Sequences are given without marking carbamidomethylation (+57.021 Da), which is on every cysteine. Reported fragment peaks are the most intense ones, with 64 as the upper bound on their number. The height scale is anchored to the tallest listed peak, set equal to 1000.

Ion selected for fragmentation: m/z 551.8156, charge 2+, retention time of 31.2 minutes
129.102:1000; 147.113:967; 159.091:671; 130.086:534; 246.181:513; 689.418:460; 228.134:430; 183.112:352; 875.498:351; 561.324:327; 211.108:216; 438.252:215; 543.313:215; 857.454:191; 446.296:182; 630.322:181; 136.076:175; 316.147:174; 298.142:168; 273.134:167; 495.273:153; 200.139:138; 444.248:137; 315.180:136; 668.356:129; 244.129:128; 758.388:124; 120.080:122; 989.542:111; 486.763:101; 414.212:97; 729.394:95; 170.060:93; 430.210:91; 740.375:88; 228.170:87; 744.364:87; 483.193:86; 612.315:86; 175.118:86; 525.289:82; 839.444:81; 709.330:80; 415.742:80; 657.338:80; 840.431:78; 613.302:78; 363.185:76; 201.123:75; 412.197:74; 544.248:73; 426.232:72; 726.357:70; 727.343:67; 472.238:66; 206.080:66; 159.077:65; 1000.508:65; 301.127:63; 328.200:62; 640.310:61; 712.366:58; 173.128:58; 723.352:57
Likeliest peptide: LNWKDTVVK
Estimated confidence: 0.99
Runners-up: -
Precursor error: -1.4 ppm; Explained intensity: 76%; Bonds covered: 8 of 8
Interpreted peaks:
129.102 y1-H2O
130.086 y1-NH3
147.113 y1
159.091 imm W
173.128 int. TV-CO
183.112 int. TV-H2O
200.139 a2
201.123 int. TV
211.108 b2-NH3
228.134 b2
228.170 y2-H2O
244.129 int. KD
246.181 y2
273.134 int. NW-CO
301.127 int. NW
315.180 int. WK
414.212 b3
430.210 int. WKD
438.252 y7++
444.248 int. KDTV
446.296 y4
486.763 y8-NH3++
495.273 y8++
525.289 b4-NH3
544.248 int. NWKD
561.324 y5
640.310 b5-NH3
657.338 b5
689.418 y6
740.375 b6-H2O
758.388 b6
839.444 b7-H2O
840.431 b7-NH3
857.454 b7
875.498 y7
989.542 y8

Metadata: Sample details: run type: standard. Method used for fragmentation: HCD. Source: synthetic peptides.